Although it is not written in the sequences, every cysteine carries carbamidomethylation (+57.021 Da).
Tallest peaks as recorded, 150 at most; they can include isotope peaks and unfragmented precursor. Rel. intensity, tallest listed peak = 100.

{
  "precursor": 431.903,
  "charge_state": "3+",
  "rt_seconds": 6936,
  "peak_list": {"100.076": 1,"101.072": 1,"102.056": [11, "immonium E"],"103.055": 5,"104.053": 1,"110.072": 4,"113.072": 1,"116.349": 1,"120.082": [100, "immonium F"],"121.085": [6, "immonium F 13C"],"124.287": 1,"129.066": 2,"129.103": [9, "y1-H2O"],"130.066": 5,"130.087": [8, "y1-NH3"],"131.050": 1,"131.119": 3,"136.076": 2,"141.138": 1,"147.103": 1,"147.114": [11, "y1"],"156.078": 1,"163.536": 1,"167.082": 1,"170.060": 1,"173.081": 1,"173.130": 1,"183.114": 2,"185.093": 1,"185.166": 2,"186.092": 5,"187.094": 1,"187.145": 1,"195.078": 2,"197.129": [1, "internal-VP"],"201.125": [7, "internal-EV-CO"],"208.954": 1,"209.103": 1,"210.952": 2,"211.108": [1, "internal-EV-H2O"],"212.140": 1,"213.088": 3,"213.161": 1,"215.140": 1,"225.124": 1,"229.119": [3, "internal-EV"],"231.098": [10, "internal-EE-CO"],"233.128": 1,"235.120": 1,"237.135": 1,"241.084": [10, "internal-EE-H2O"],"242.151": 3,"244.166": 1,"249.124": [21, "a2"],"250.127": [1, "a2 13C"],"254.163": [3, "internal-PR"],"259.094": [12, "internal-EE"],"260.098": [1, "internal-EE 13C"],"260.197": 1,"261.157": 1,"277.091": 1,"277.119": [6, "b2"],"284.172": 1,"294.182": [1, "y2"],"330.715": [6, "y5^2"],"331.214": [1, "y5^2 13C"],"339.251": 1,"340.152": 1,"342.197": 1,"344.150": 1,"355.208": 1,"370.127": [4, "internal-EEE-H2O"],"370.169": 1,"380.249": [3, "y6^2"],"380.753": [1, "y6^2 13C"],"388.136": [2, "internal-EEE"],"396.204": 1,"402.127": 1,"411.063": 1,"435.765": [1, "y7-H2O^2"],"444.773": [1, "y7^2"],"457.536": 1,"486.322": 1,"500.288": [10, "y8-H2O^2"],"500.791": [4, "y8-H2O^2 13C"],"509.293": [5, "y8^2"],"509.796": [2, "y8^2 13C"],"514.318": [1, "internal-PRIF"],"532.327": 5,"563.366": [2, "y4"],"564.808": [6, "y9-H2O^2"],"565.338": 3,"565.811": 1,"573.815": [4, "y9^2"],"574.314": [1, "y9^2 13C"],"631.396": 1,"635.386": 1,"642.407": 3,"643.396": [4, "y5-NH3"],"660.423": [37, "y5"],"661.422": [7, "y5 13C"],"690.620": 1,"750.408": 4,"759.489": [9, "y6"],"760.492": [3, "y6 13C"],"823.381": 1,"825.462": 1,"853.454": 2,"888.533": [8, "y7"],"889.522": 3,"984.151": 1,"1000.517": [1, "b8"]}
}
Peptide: FEEEVPRIFK
P(correct): 99%
Other possibilities: none close
Molecular formula: C61H92N14O17; Calculated mass: 1292.6765 Da; Explained intensity: 77%; Backbone bonds with an ion: 8 of 9; Source protein: Kinetochore protein NDC80 homolog (NDC80, O14777); Residues: 147-156

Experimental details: The sample was taken from Homo sapiens. Conditions of this sample: method: Q Exactive, LC-MS/MS. Digestion of the proteins employed trypsin. Spectra were acquired by HCD fragmentation.